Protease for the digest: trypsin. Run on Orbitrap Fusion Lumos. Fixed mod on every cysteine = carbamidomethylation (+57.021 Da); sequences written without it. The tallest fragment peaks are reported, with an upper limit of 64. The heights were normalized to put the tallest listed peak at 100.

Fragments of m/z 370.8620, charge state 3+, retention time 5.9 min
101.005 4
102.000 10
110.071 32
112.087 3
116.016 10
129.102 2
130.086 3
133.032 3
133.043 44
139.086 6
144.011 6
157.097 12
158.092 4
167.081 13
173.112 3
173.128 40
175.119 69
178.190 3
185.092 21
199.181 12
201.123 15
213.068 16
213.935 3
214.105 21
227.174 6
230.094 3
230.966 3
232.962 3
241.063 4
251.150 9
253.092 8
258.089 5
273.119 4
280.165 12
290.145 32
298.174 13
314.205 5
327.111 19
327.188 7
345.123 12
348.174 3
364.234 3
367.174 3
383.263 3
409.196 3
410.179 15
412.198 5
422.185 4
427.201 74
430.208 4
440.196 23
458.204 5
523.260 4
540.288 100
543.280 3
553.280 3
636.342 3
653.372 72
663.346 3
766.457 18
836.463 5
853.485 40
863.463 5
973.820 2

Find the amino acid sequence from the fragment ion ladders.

The precursor m/z of 370.8620 at charge 3+ translates to a neutral mass of 1109.564 Da.

The y series is read from the C-terminus and starts from water plus a proton (19.018):
y1 175.119: +156.101 = R
y2 290.145: +115.026 = D
y3 427.201: +137.056 = H
y4 540.288: +113.087 = L/I
y5 653.372: +113.084 = L/I
y6 766.457: +113.085 = L/I
y7 853.485: +87.028 = S
MH+ exceeds the last y ion by 257.09, corresponding to a gap, perhaps C(+57.02) + P, or E + Q

b series from the N-terminal end, starting value H+ (1.007):
b2 258.089: +257.082 = a gap, perhaps C(+57.02) + P, or E + Q
b3 345.123: +87.034 = S
b4 458.204: +113.081 = L/I

That gives [257.082 Da]SLLLHDR; these steps do not settle the rest. Leu and Ile weigh the same, so both are written L.

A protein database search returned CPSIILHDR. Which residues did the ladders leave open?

The gap of 257.082 is C(cam)P, calculated 257.083.
Whole peptide: calculated 1109.565 Da, measured 1109.564.

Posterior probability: 99%
Labelled peaks: {"540.288": "y(4)+", "427.201": "y(3)+", "653.372": "y(5)+", "175.119": "y(1)+", "133.043": "a(1)+", "173.128": "SI-CO internal", "853.485": "y(7)+", "290.145": "y(2)+", "110.071": "imm(H)", "440.196": "b(4)-H2O+", "214.105": "y(3)++", "185.092": "PS internal", "327.111": "b(3)-H2O+", "766.457": "y(6)+", "410.179": "y(3)-NH3+", "201.123": "SI internal", "298.174": "PSI internal", "167.081": "PS-H2O internal", "199.181": "II-CO internal", "157.097": "PS-CO internal", "345.123": "b(3)+", "280.165": "PSI-H2O internal", "251.150": "LH internal", "253.092": "HD internal", "327.188": "y(5)++", "227.174": "II internal", "258.089": "b(2)+", "836.463": "y(7)-NH3+", "458.204": "b(4)+", "314.205": "SII internal", "523.260": "y(4)-NH3+", "430.208": "a(4)+", "158.092": "y(1)-NH3+", "273.119": "y(2)-NH3+", "553.280": "b(5)-H2O+", "364.234": "ILH internal", "636.342": "y(5)-NH3+", "409.196": "y(3)-H2O+", "230.094": "a(2)+", "112.087": "imm(R-NH3)"}